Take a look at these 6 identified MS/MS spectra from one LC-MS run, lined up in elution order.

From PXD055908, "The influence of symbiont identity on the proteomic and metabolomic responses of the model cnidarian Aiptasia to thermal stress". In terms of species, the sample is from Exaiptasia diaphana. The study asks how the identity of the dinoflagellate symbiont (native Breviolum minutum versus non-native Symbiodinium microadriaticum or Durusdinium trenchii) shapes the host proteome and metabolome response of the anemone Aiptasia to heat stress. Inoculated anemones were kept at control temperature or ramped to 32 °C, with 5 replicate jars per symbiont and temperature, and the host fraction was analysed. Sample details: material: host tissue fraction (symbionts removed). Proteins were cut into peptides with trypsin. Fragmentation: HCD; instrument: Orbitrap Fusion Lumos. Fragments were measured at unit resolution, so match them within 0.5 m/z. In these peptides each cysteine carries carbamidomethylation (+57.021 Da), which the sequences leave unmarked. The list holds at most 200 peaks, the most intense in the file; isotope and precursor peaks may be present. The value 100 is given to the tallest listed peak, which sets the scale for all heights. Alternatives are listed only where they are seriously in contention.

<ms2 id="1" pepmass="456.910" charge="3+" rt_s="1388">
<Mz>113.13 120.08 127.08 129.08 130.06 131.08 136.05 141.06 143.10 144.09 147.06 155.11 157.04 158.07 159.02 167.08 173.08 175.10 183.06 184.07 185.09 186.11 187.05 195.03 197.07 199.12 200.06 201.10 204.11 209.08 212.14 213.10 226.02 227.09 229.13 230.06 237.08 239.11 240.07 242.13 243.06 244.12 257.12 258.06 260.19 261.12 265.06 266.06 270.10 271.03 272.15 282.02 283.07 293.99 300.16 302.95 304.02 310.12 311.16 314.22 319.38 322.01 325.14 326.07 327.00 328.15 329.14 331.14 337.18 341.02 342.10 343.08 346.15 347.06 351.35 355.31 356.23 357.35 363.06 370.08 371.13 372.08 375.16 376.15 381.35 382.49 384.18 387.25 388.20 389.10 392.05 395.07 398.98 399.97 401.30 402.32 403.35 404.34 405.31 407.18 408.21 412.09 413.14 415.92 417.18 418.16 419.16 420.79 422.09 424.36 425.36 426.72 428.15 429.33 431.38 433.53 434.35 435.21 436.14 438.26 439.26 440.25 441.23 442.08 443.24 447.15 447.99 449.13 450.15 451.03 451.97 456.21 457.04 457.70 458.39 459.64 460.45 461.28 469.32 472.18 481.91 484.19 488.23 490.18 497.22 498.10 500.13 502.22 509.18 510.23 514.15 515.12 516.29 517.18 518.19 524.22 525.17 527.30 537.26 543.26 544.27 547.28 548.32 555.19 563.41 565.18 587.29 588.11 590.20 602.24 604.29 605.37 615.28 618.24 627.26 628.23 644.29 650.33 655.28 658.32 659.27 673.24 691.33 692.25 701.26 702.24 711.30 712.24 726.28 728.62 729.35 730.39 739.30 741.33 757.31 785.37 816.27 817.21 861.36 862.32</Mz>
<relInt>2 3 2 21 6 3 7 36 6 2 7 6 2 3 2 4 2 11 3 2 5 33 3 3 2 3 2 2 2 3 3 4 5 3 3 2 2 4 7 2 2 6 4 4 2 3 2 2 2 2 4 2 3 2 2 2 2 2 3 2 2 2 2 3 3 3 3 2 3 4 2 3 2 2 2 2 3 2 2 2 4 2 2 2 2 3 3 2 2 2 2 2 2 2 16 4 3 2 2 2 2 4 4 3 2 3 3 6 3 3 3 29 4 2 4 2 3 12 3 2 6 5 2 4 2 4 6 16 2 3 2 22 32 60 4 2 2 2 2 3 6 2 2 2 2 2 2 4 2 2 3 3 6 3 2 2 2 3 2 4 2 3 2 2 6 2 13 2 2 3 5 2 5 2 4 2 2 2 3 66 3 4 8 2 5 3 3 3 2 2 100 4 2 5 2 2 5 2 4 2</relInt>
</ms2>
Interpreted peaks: y1 175.10, b2 244.12, b3 407.18, b8(2+) 426.72, y5-17 587.29, y5-17 13C 588.11
Sequences that fit:
  DKYTGLSSDKVR (prob. 0.99)
Modified residues: none
Protein: ENTH domain-containing protein (A0A913Y584)
Protein positions: 154-165

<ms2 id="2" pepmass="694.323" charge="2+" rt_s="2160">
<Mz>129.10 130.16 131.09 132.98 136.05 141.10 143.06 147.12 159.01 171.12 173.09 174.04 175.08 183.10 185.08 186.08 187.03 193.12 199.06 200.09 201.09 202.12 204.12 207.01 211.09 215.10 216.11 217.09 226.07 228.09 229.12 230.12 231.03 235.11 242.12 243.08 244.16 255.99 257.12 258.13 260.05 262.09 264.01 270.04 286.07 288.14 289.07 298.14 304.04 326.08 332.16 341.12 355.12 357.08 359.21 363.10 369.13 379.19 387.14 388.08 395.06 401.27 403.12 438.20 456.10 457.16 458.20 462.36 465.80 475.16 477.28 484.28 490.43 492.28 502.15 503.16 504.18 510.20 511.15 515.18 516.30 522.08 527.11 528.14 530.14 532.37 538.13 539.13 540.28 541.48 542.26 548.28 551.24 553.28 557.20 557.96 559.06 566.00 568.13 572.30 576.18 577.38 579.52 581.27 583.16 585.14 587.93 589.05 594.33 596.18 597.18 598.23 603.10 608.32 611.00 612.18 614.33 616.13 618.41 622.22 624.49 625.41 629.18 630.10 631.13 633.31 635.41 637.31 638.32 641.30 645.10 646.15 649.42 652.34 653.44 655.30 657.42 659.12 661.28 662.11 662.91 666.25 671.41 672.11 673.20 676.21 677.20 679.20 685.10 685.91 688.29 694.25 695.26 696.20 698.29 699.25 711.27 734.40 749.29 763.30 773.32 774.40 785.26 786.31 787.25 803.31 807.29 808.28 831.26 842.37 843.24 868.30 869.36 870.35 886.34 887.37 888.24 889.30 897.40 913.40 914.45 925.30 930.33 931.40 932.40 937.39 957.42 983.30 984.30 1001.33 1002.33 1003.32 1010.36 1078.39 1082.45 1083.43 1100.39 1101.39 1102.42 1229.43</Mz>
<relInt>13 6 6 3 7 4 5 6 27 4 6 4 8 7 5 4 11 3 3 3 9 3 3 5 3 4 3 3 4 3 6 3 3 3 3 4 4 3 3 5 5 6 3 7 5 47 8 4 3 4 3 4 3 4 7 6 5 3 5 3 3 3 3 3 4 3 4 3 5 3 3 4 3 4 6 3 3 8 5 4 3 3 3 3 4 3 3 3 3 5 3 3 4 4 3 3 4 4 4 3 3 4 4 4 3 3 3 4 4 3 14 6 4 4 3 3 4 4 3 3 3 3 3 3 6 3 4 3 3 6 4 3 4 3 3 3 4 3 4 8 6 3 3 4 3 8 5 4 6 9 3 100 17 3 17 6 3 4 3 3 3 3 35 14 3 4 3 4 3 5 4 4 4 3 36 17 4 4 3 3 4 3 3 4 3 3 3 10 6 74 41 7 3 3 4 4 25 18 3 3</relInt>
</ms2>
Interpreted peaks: y1 175.08, y2 262.09, y3 363.10, y4 510.20, y5 597.18, y6 698.29, y7 785.26, y8 886.34, y9 1001.33, y10 1100.39, b2 159.01, b3 288.14, b4 387.14, b5 502.15, b6 603.10, y8-18 868.30, y9-18 983.30, y10-18 1082.45, b3-18 270.04, b4-18 369.13, b6-18 585.14, a3 260.05, a4 359.21, y5 13C 598.23, y6 13C 699.25, y7 13C 786.31, y8 13C 887.37, y9 13C 1002.33, y10 13C 1101.39
Sequences that fit:
  TGEVDTSTSFTSR (prob. 0.99)
Modified residues: none

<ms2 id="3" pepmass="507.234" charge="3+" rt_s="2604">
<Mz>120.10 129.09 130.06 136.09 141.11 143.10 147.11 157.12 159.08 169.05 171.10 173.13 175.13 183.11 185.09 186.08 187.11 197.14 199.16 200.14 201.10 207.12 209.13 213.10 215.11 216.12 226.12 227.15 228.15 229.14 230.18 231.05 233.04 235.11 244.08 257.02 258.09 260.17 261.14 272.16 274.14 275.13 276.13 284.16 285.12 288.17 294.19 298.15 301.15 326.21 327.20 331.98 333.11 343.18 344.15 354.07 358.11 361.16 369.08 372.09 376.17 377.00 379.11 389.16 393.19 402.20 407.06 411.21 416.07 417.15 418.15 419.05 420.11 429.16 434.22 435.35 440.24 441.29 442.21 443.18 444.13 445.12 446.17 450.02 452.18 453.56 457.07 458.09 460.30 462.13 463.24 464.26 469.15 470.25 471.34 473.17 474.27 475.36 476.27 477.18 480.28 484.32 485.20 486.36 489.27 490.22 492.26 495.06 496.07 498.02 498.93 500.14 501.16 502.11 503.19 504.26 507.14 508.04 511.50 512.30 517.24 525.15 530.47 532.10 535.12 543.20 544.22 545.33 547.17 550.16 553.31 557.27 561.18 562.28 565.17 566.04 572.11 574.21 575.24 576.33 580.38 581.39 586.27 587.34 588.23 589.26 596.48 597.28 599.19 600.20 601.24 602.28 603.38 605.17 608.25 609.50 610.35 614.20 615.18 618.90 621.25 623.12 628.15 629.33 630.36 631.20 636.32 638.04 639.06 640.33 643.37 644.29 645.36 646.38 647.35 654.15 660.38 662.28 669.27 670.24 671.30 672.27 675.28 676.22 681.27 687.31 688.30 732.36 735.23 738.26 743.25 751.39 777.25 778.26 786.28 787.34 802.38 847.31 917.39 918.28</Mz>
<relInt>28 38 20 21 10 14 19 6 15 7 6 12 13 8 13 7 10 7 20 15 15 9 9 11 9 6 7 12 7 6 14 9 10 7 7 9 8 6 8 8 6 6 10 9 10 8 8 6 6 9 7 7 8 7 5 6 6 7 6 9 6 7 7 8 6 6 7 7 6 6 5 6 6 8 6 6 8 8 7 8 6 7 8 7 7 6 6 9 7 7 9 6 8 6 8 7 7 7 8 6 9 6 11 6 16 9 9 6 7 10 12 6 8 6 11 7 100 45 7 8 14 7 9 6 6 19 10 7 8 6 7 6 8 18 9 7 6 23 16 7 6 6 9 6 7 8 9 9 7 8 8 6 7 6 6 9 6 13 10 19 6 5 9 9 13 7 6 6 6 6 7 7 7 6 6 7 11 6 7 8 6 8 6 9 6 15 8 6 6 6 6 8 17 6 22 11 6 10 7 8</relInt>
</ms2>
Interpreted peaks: y1 147.11, y2 333.11, y3 446.17, y4 561.18, y5 676.22, y6 777.25, y8(2+) 489.27, b2 209.13, b5 543.20, b6 614.20, b7 743.25, b12(2+) 687.31, y1-18 129.09, b3 or b7(2+) 372.09, b9(2+) or y8-18(2+) 480.28, immonium Y 136.09, immonium W 159.08, y6 13C 778.26
Sequences that fit:
  HAYGNAETDDLWK (prob. 0.99)
Modified residues: none

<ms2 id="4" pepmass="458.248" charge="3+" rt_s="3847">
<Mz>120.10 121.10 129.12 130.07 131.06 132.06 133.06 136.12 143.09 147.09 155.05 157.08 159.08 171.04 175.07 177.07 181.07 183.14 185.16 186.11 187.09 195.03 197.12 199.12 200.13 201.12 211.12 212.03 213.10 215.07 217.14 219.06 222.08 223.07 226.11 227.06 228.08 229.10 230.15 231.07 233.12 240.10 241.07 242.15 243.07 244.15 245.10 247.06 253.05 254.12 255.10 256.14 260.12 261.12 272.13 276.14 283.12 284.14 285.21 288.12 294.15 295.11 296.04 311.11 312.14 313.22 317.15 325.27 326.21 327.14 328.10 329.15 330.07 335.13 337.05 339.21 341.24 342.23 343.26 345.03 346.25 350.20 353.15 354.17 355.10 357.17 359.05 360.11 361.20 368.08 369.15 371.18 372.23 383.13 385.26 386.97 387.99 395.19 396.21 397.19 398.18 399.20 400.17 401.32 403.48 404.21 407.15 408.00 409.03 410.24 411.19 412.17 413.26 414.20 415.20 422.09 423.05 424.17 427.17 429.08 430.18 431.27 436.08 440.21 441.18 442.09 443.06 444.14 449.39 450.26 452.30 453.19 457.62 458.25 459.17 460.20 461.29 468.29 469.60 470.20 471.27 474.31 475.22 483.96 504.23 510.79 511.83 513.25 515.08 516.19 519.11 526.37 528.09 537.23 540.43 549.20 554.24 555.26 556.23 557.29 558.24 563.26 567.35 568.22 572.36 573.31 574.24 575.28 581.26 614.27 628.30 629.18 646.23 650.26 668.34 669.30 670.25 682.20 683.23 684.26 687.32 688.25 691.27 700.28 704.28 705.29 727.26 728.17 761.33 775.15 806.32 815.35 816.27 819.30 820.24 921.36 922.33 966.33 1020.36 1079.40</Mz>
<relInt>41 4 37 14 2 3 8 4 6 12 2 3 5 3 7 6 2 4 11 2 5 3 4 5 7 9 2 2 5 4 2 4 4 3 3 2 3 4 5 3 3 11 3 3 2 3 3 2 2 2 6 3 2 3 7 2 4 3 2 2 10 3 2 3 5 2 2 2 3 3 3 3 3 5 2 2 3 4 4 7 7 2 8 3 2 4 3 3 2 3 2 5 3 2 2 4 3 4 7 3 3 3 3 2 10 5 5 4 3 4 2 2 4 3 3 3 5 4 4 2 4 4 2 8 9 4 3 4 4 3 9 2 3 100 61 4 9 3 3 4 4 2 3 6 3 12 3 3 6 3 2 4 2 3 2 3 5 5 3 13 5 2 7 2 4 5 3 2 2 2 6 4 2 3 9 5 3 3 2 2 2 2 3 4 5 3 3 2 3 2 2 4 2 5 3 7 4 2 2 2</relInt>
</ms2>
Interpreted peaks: y1 147.09, y2 294.15, y3 407.15, y4 554.24, y5 691.27, y5(2+) 346.25, y6 806.32, y7 921.36, y7(2+) 461.29, y8(2+) 510.79, b2 240.10, b3 353.15, b3(2+) 177.07, b4 452.30, b7 819.30, b7(2+) 410.24, b8(2+) 483.96, y1-18 129.12, b2-18 222.08, y6(2+) or b10-18(3+) 403.48, immonium F 120.10, b4 13C 453.19, b7 13C 820.24, y7 13C 922.33
Sequences that fit:
  [Gln->pyro-Glu]-QKLVDDHFLFK (prob. 0.99)
Modified residues: cyclisation to pyroglutamate on the N-terminus
Protein: Arginine kinase (A0A913WVJ4)
Protein positions: 535-545

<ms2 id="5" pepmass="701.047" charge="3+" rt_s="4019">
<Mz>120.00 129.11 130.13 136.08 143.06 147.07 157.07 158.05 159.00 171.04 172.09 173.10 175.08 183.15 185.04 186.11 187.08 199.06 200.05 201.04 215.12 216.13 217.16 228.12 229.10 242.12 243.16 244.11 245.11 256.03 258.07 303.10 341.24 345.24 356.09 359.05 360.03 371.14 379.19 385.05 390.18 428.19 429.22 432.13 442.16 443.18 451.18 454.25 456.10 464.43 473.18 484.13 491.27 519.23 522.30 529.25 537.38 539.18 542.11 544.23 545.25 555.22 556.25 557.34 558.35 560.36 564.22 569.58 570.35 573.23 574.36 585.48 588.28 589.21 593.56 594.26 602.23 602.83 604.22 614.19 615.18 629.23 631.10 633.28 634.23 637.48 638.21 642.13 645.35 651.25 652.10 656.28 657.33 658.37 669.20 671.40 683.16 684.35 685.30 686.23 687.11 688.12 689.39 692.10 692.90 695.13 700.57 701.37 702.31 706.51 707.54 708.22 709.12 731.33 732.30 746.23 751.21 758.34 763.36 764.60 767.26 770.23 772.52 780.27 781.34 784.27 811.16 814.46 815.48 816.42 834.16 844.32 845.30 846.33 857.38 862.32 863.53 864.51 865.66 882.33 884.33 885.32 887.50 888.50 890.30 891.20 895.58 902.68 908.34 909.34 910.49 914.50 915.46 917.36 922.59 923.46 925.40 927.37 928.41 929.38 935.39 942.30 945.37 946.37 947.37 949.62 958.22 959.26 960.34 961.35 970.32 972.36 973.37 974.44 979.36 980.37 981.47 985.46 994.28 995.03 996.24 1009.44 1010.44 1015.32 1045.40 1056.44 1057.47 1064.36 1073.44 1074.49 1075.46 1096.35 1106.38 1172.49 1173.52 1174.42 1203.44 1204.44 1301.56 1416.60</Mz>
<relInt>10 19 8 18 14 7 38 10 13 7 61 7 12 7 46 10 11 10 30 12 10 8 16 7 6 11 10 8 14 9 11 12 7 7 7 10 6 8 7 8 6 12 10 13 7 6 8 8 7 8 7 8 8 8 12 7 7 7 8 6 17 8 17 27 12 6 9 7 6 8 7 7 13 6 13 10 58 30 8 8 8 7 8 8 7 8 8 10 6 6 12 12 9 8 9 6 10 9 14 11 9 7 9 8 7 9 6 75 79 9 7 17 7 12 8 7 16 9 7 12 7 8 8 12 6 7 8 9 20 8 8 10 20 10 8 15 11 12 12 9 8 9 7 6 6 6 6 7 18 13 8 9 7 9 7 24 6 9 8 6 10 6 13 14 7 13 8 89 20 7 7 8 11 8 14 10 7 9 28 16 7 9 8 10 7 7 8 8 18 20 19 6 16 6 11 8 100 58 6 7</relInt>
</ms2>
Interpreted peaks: y1 175.08, y3 379.19, y6 780.27, y7 908.34, y8 979.36, y12 1416.60, y16(2+) 923.46, y17(2+) 959.26, b2 185.04, b3 256.03, b5 428.19, b6 557.34, b7 685.30, b9 895.58, b10 1009.44, a3 228.12, a2 or y1-18 157.07, precursor-18(3+) 695.13, immonium F 120.00, b6 13C 558.35, y6 13C 781.34, y7 13C 909.34, y8 13C 980.37
Sequences that fit:
  ALAATEKPLNIAQQCLGFR (prob. 0.99)
Modified residues: only the fixed ones
Protein: Tektin (A0A913XQZ3)
Protein positions: 180-198

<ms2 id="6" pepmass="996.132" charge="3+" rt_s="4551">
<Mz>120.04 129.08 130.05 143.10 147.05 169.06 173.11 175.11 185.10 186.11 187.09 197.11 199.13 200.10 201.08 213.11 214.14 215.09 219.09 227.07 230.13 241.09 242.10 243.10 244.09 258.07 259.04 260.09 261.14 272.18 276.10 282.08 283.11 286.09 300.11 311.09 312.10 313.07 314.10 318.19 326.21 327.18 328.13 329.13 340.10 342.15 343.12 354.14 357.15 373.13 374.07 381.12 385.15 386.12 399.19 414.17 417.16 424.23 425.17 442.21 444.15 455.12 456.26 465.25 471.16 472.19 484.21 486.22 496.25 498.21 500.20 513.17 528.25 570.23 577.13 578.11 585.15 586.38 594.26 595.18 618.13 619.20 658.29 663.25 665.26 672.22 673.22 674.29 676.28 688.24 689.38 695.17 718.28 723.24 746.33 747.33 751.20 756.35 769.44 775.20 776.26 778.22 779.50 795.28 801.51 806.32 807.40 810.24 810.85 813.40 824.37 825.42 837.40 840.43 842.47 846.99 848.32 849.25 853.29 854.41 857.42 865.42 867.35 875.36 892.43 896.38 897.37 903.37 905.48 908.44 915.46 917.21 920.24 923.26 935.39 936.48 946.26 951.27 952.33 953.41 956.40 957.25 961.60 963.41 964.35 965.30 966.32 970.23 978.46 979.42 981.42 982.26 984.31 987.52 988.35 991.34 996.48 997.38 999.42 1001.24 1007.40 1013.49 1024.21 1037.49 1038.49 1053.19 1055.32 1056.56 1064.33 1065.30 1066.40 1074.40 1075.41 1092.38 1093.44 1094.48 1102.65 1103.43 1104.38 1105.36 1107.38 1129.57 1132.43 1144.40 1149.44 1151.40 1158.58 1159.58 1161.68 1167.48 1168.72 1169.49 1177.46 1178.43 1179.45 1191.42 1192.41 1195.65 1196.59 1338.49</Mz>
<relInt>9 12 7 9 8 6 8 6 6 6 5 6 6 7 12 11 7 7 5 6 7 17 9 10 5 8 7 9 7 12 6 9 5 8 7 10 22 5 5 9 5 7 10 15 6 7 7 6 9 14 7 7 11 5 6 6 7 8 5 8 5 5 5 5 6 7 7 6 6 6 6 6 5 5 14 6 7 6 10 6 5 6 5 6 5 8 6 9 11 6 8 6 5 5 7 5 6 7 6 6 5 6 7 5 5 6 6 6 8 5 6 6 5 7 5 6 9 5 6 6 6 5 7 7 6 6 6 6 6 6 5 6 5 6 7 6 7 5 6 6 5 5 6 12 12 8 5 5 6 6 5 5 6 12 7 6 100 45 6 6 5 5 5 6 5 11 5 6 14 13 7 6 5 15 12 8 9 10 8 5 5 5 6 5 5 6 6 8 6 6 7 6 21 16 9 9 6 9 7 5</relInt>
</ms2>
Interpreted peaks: y1 147.05, y3 318.19, y4 417.16, y5 577.13, y6 676.28, y7 747.33, y8 848.32, y9 963.41, y10 1092.38, y11 1191.42, y12 1338.49, y16(2+) 905.48, b4 465.25, b5 594.26, b7 806.32, b8 935.39, b9 1064.33, b10 1177.46, b13(2+) 775.20, y3-18 300.11, y10-18 1074.40, immonium F 120.04, y5 13C 578.11, y8 13C 849.25, y10 13C 1093.44, b10 13C 1178.43, y11 13C 1192.41
Sequences that fit:
  LTHIEPDEELPDCVFVEDTAVCVGNK (prob. 0.99)
Modified residues: only the fixed ones
Protein: Dimethylargininase (A0A913WUF8)
Protein positions: 56-81